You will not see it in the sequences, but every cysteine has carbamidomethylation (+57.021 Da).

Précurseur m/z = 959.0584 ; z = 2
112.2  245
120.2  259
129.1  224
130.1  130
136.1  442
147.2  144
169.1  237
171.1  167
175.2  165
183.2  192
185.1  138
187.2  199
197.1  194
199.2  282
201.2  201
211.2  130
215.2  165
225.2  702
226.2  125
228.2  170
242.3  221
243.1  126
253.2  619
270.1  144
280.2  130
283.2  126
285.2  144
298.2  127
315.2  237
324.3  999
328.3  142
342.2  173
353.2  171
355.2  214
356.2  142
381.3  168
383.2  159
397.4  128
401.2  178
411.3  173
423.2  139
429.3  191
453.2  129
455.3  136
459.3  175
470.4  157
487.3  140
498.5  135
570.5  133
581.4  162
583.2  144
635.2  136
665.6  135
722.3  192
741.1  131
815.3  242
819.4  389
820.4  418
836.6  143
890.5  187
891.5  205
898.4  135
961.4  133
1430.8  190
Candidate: no peptide assigned
Neutral mass: 1916.102 Da

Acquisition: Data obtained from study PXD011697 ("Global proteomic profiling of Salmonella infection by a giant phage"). Origin (species): Salmonella phage SPN3US. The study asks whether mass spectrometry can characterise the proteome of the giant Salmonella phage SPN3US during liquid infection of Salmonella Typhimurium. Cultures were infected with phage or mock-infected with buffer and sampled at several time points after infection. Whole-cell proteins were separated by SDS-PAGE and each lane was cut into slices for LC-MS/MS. Digestion enzyme: trypsin. The mass spectrometer was Orbitrap Fusion Lumos. Fragment m/z values are accurate only to about 0.5.